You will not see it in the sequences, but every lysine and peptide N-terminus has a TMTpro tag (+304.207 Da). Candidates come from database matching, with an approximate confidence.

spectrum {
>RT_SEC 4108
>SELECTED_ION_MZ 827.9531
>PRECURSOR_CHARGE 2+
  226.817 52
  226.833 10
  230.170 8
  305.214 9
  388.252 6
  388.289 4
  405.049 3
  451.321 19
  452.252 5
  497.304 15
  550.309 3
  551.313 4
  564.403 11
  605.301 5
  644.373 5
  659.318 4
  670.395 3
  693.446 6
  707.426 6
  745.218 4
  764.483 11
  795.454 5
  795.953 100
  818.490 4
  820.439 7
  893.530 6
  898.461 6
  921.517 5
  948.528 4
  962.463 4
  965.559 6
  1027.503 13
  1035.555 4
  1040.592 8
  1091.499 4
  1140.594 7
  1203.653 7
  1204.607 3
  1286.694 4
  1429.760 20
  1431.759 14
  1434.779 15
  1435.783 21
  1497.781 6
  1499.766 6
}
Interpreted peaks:
451.321  y1
564.403  y2
693.446  y3
764.483  y4
893.530  y5
1040.592  y6
1203.653  y7
452.252  b1
962.463  b5
1091.499  b6
1204.607  b7
551.313  b2-CH4SO
898.461  b5-CH4SO
1027.503  b6-CH4SO
1140.594  b7-CH4SO
795.953  parent-CH4SO(2+)
305.214  intact tag
Best match: M(ox)YFEAELK
Estimated confidence: very high, 99%
Modifications: oxidation on M1
Elemental formula: C64[13C]14H121N11[15N]4O21S
Calculated mass: 1653.8933 Da
Intensity explained: 48%
Cleavages seen: 7 of 7
From protein: Putative methylmalonyl-CoA decarboxylase, gamma-subunit (Bd3862, Q6MGR2)
Protein positions: 1-8
Neutral mass: 1653.892 Da
Order not fixed by the main ion series: none

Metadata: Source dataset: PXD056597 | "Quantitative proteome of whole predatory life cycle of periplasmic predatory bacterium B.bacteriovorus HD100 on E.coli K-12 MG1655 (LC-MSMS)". This sample is of Bdellovibrio bacteriovorus HD100 origin. Conditions of this sample: strain: HD100 and K-12 MG1655; material: cell pellet; genotype: wild type; medium: Ca/HEPES buffer. Digested with trypsin. Recorded on Orbitrap Fusion Lumos.